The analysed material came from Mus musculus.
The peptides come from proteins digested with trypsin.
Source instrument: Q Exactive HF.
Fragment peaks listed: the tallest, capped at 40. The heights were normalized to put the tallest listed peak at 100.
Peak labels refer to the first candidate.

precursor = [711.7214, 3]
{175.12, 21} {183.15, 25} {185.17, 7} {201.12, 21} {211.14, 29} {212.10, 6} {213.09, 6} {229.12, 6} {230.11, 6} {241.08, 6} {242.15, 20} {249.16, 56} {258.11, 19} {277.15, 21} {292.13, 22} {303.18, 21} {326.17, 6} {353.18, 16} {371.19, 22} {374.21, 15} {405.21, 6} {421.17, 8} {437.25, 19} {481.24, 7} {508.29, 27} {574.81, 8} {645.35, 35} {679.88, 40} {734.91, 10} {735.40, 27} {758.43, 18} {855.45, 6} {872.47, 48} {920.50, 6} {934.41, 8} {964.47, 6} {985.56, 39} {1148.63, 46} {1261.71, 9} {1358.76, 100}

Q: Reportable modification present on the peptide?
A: Modifications to report: none.

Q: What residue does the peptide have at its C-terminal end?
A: Arginine, written R.

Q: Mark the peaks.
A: 175.12 y1 +R, 437.25 y3 +YV, 508.29 y4 +A, 645.35 y5 +H, 758.43 y6 +L, 872.47 y7 +N, 985.56 y8 +L, 1148.63 y9 +Y, 574.81 y9^2+, 1358.76 y11 +PL, 679.88 y11^2+, 277.15 b2 +LY, 405.21 b3 +Q, 855.45 y7-NH3, 735.40 y12-NH3^2+, 920.50 y15-NH3^2+, 249.16 a2, 183.15 int. PL-CO, 211.14 int. PL, 230.11 int. QE-CO, 242.15 int. LQ, 258.11 int. QE, 292.13 int. YQ, 353.18 int. QEL-H2O, 371.19 int. QEL, 374.21 int. PLY, 421.17 int. YQE

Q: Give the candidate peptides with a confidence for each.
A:
- LYQELQPLYLNLHAYVR: 99%

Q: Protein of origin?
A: Angiotensin-converting enzyme (Ace, P09470), residues 846 to 862.

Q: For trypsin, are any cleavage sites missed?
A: None present.